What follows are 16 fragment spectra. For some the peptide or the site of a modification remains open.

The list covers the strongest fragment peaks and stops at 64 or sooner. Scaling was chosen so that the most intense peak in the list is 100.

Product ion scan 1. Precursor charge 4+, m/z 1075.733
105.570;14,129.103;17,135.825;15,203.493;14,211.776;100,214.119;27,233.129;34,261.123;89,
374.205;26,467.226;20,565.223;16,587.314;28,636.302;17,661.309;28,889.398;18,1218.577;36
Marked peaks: internal PYI 374.205, y3 467.226, b5 636.302, y5 661.309, y10 1218.577
Top candidate: FDPYINVDPGTMSPYQHGEVFVTDDGAETDLDLGHYER
Match probability: 60%
Other possibilities: something else (confidence 40%)

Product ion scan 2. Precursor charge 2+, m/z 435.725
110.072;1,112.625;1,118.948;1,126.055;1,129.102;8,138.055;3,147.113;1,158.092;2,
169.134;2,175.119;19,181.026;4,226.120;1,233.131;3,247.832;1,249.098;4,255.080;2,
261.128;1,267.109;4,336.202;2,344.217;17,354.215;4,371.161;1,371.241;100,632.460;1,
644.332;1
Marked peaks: none
Top candidate: no reliable match

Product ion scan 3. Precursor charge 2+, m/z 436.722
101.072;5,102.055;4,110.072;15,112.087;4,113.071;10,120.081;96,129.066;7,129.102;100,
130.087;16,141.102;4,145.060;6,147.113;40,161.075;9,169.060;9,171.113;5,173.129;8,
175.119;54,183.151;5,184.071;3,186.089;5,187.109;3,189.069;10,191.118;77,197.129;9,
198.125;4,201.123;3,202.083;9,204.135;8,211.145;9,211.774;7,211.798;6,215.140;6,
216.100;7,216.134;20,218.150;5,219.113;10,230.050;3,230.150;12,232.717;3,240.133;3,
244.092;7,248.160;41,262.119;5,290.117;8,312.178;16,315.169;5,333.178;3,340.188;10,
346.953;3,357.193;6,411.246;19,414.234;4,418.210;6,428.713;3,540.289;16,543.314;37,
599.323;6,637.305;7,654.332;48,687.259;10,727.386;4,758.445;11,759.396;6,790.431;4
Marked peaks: imm(E) 102.055, imm(H) 110.072, imm(R-NH3) 112.087, imm(F) 120.081, y1 175.119, a2 191.118, b2 219.113, y2 312.178, y3 411.246, y4 540.289, y5-NH3 637.305, y5 654.332
Top candidate: AFNEVHR
Match probability: 85%
Other possibilities: something else (confidence 15%)
Calculated monoisotopic mass: 871.4300 Da
Explained intensity: 40%

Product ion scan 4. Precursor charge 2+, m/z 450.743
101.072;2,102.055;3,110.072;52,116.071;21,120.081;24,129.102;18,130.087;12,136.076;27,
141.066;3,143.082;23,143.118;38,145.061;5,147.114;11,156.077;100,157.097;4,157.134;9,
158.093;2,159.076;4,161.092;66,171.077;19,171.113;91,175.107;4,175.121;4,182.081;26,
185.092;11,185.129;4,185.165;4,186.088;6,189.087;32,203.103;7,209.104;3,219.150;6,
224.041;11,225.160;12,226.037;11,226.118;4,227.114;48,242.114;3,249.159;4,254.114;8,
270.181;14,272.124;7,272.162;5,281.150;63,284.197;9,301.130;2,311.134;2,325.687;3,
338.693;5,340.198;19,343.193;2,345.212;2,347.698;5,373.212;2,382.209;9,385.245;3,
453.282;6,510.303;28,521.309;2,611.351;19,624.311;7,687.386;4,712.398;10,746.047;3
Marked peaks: none
Top candidate: unknown

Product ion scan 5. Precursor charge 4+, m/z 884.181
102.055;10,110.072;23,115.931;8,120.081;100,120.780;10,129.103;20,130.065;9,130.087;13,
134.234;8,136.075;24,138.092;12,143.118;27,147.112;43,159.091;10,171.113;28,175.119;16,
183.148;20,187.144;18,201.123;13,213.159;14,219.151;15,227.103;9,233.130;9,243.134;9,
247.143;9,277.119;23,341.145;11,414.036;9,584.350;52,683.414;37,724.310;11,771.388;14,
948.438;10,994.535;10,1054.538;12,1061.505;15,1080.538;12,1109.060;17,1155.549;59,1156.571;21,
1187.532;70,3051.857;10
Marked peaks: none
Top candidate: unidentified

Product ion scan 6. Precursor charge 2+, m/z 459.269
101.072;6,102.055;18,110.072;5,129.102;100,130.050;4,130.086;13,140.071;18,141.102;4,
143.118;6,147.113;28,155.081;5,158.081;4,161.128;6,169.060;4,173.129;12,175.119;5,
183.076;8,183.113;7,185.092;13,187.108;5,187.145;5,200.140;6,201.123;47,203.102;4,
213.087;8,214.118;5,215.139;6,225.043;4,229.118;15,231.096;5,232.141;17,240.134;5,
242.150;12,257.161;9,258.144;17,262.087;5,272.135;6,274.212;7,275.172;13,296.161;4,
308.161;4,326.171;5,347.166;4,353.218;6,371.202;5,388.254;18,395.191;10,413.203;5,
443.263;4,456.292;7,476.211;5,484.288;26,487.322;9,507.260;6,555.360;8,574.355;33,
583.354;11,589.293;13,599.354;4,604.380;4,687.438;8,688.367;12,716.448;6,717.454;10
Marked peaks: imm(Q) 101.072, a1 102.055, y1-H2O 129.102, y1-NH3 130.086, y1 147.113, a2 203.102, b2-H2O 213.087, b2 231.096, y2-H2O 257.161, y2-NH3 258.144, y2 275.172, b3-H2O 326.171, y3 388.254, b4-H2O 413.203, y4 487.322, y5 574.355, y6 687.438
Top candidate: ETLSVLQK
Match probability: 99%
Other possibilities: none
Calculated monoisotopic mass: 916.5229 Da
Explained intensity: 43%

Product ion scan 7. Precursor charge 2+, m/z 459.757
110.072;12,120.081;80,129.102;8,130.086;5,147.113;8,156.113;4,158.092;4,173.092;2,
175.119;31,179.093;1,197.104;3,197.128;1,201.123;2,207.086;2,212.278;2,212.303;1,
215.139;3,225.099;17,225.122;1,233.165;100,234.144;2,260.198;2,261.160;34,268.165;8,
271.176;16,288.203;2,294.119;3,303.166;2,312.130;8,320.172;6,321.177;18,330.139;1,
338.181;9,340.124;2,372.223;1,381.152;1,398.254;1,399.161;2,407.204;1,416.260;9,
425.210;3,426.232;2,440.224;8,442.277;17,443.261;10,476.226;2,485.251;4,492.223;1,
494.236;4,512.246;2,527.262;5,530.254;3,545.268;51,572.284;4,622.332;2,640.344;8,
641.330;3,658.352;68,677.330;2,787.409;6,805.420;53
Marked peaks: imm(H) 110.072, imm(F) 120.081, y1-H2O 129.102, y1-NH3 130.086, y1 147.113, internal SH-CO 197.104, internal IS 201.123, internal SH-H2O 207.086, internal SH 225.099, a2 233.165, y2 234.144, b2 261.160, internal SHS-H2O 294.119, y3-H2O 303.166, internal SHS 312.130, internal ISH-H2O 320.172, y3 321.177, internal ISH 338.181, internal SHSS 399.161, y4-H2O 440.224, b4-H2O 443.261, internal FISH 485.251, y5-H2O 527.262, y5 545.268, y6-H2O 640.344, y6-NH3 641.330, y6 658.352, y7-H2O 787.409, y7 805.420
Top candidate: IFISHSSK
Match probability: 90%
Other possibilities: none
Calculated monoisotopic mass: 917.4971 Da
Explained intensity: 79%

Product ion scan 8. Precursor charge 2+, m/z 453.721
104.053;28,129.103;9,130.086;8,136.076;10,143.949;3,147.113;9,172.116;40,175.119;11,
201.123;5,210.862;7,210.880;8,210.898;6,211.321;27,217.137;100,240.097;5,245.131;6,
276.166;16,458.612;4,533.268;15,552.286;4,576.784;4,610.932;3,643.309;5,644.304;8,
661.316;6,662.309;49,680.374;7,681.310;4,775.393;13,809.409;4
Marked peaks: none
Top candidate: none found

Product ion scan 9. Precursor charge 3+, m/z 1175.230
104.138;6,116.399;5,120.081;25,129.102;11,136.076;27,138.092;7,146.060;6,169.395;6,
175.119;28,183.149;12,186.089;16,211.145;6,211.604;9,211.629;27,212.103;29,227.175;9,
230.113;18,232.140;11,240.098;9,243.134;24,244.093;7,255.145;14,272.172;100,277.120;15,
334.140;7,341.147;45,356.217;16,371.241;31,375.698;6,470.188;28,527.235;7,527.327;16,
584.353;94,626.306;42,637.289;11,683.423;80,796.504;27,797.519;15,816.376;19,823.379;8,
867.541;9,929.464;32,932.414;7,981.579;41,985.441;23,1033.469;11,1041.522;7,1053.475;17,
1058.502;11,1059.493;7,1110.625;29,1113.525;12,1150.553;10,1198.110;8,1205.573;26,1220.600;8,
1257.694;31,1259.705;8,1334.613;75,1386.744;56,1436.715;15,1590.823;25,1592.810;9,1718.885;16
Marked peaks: none
Top candidate: unknown

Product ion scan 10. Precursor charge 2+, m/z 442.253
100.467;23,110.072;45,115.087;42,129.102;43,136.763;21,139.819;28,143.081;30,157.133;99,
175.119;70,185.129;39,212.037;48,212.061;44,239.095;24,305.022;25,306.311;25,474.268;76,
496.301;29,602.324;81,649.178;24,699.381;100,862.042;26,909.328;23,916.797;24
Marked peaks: a2 157.133, y1 175.119, b2 185.129, y4 474.268, y5 602.324, y6 699.381
Top candidate: LAPQDLAR
Match probability: 85%
Other possibilities: something else (confidence 15%)
Calculated monoisotopic mass: 882.4923 Da
Explained intensity: 47%

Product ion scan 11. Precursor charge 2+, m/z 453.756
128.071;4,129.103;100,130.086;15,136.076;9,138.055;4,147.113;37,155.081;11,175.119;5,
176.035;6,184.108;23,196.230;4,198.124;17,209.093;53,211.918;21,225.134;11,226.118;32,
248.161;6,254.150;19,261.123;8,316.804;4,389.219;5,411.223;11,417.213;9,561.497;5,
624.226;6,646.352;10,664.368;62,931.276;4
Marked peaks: none
Top candidate: no confident match

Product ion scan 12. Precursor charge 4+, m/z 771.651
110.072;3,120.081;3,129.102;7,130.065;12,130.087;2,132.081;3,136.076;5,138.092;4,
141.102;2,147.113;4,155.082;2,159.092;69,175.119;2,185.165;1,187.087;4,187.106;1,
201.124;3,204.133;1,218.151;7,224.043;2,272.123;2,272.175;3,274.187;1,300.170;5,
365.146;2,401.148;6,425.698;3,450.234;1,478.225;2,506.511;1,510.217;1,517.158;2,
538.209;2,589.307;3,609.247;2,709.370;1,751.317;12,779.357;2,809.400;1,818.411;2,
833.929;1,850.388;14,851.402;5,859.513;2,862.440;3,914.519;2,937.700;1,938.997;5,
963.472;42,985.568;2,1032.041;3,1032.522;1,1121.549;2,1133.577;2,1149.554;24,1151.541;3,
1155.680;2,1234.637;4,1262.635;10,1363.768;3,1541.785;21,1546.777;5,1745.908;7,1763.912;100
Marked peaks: none
Top candidate: no reliable match

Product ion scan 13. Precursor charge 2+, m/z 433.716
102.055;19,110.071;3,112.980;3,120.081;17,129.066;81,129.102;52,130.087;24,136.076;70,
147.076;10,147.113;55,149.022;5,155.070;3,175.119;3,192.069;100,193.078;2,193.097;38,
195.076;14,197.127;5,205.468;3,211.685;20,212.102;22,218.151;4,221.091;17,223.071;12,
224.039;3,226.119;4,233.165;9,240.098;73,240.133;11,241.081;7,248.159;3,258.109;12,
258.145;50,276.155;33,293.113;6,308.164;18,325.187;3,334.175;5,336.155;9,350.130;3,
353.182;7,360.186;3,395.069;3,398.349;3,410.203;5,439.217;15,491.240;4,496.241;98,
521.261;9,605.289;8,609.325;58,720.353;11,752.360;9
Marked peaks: a1 102.055, y1-H2O 129.102, y1-NH3 130.087, imm(Y) 136.076, y1 147.113, internal GY-CO 193.097, internal GY 221.091, b2-H2O 240.098, b2-NH3 241.081, b2 258.109, y2-H2O 258.145, y2 276.155, internal YE 293.113, internal LGY 334.175, b3-H2O 353.182, y6-H2O++ 360.186, b4-H2O 410.203, y3 439.217, y4 496.241, y5 609.325, y6-NH3 720.353
Top candidate: EQLGYEK
Match probability: 90%
Other possibilities: none
Calculated monoisotopic mass: 865.4181 Da
Explained intensity: 62%

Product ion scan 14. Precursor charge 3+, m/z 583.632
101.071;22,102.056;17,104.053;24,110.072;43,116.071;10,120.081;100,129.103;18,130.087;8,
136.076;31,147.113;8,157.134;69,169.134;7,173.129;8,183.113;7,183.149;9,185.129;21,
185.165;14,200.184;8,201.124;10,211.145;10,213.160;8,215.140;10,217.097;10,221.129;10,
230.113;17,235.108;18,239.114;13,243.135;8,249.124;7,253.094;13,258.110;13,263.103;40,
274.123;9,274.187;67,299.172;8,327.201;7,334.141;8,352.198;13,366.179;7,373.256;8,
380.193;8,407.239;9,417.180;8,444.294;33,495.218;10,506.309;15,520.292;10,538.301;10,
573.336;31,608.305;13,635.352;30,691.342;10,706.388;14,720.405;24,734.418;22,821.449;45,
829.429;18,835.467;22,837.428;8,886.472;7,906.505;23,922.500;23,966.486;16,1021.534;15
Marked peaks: none
Top candidate: not identified

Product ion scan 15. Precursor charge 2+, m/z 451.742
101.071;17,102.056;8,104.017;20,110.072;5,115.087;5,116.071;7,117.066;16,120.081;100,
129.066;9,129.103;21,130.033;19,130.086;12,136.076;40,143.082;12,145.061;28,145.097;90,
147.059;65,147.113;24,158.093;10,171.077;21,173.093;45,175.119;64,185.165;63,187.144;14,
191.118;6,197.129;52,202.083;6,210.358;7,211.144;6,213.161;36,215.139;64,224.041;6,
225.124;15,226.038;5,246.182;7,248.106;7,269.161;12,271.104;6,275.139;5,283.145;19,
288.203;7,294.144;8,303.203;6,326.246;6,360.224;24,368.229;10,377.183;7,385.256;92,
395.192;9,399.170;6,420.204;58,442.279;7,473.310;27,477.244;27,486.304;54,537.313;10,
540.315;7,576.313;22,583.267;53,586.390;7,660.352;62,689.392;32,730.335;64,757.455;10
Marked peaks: a1 102.056, y1-NH3 158.093, y1 175.119, a2 215.139, b2-H2O 225.124, y2 288.203, y3-NH3 368.229, y3 385.256, b3-H2O 399.170, y4 486.304, y5 660.352
Top candidate: ELC[+71.0371]TPLR
Match probability: 90%
Other possibilities: none

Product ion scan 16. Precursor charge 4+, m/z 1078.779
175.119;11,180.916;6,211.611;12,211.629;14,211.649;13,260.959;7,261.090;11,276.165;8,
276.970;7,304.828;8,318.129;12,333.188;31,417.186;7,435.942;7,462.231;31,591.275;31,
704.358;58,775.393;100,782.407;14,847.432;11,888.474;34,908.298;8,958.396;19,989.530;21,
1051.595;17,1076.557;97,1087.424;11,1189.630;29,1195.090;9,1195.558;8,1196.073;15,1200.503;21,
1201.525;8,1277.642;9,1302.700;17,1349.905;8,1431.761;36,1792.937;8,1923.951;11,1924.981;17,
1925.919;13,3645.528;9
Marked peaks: y1 175.119, internal EM 261.090, y2 276.165, b3 318.129, y3 333.188, y4 462.231, y5 591.275, y6 704.358, y7 775.393, b16++ 847.432, y8 888.474, y9 989.530, b10 1051.595, y10 1076.557, y11 1189.630, y22++ 1195.090, b23-H2O++ 1195.558, b23-NH3++ 1196.073, y12 1302.700, y13 1431.761, b17 1792.937, b18 1923.951, b36++ 1925.919
Top candidate: TTDVTGIIHLPEGVEMVMPGDNTEMNVELISTIAIEEGTR
Match probability: 90%
Other possibilities: none
Calculated monoisotopic mass: 4311.0960 Da
Explained intensity: 75%

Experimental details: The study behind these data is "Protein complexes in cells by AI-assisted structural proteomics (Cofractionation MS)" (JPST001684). Source organism: Bacillus subtilis subsp. subtilis str. 168. Cleavage enzyme: trypsin. The measurements were made on Q Exactive.